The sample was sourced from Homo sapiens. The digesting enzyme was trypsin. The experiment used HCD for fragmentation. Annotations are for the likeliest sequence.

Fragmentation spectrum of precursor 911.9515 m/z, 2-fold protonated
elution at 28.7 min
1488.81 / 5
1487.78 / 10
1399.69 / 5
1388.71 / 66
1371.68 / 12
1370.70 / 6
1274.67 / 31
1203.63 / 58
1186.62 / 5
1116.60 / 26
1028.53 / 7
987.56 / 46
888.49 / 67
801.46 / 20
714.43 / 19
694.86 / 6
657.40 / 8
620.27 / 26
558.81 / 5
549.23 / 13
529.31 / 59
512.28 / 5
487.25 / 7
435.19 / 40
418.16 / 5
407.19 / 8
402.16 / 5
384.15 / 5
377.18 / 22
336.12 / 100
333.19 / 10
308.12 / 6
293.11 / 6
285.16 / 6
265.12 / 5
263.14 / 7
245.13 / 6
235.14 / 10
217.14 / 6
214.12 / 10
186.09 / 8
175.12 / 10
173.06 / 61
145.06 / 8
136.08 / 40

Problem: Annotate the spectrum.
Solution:
  175.12 y1 +R
  333.19 y3 +SA
  529.31 y5 +PV
  657.40 y6 +K
  714.43 y7 +G
  801.46 y8 +S
  888.49 y9 +S
  987.56 y10 +V
  1116.60 y11 +E
  558.81 y11++
  1203.63 y12 +S
  1274.67 y13 +A
  1388.71 y14 +N
  694.86 y14++
  1487.78 y15 +V
  173.06 b1 +[Carbamyl]-E
  336.12 b2 +Y
  435.19 b3 +V
  549.23 b4 +N
  620.27 b5 +A
  512.28 y5-NH3
  1370.70 y14-H2O
  1371.68 y14-NH3
  145.06 a1
  308.12 a2
  407.19 a3
  186.09 int NA
  214.12 int VN
  235.14 int YV-CO
  263.14 int YV
  285.16 int VNA
  377.18 int YVN
  402.16 int NASE
  136.08 Y immonium

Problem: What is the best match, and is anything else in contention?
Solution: [Carbamyl]-EYVNASEVSSGKPVSAR, probability 0.99